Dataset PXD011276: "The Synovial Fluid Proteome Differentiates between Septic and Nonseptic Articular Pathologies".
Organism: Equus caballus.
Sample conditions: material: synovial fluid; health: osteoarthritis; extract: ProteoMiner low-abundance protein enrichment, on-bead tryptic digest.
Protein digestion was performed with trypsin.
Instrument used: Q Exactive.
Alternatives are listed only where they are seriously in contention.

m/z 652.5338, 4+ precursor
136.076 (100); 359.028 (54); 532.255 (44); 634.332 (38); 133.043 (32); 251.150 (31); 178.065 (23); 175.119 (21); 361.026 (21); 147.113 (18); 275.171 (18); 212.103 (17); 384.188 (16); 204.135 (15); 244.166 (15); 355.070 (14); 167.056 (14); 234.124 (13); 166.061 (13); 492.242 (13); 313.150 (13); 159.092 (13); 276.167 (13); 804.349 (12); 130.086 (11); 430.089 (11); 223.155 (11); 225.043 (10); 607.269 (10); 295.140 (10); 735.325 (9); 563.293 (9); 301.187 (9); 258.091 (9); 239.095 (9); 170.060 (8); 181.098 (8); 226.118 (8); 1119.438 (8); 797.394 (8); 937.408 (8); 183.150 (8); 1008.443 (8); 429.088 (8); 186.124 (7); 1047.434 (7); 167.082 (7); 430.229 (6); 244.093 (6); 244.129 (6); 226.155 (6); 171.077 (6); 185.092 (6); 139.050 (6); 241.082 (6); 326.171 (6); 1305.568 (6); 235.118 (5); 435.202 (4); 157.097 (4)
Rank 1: LHPSQAYC(+57.02)TDDNEC(+57.02)LRDPC(+57.02)AGK
How sure: probable
Modifications: carbamidomethylation on C8, carbamidomethylation on C14 and carbamidomethylation on C19; Elemental formula: C105H163N33O39S3; Monoisotopic mass: 2606.0948 Da; Error: +4.3 ppm; Bonds covered: 9 of 21; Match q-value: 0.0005; Organism: Equus caballus; Neutral mass: 2606.106 Da; Order not fixed by the main ion series: L1-H2, P3-Q5, C8-D17
Ions assigned: 147.11 y(1), 204.14 y(2), 275.17 y(3), 435.20 y(4), 532.26 y(5), 251.15 b(2), 563.29 b(5), 634.33 b(6), 797.39 b(7), 130.09 y(1)-17, 186.12 y(2)-18, 223.16 a(2), 295.14 internal PSQ-18, 313.15 internal PSQ, 384.19 internal PSQA, 133.04 immonium C(cam), 136.08 immonium Y